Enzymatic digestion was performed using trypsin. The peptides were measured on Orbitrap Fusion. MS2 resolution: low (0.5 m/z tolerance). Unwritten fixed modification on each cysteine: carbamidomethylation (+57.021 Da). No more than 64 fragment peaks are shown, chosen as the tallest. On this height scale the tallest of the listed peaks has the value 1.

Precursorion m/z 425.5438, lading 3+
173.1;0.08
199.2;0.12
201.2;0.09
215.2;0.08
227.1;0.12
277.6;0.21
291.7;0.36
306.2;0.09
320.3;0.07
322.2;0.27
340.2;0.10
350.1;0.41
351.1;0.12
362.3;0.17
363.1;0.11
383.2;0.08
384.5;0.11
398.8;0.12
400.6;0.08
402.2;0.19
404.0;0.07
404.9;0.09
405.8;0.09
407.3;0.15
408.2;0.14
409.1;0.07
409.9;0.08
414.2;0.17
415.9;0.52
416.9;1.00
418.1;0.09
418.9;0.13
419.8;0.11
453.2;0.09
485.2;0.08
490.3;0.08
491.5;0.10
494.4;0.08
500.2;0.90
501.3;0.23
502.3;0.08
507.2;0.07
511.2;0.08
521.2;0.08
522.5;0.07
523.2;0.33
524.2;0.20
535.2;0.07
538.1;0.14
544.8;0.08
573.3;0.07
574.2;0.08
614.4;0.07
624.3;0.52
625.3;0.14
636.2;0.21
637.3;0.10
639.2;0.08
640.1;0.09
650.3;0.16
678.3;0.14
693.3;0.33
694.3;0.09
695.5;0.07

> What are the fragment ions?
y4 = 523.2, y5 = 636.2, y6 = 693.3, y8 2+ = 485.2, b3 = 306.2, b4 = 453.2, b4 2+ = 227.1, b5 2+ = 291.7, b6 = 639.2, b6 2+ = 320.3, b9 2+ = 491.5, y5 isotope = 637.3, y6 isotope = 694.3

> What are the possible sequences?
PAHFEGIDNFK
Assignment confidence: very strong, 99%
Other contenders: none found

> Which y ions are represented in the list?
y4, y5, y6 and y8.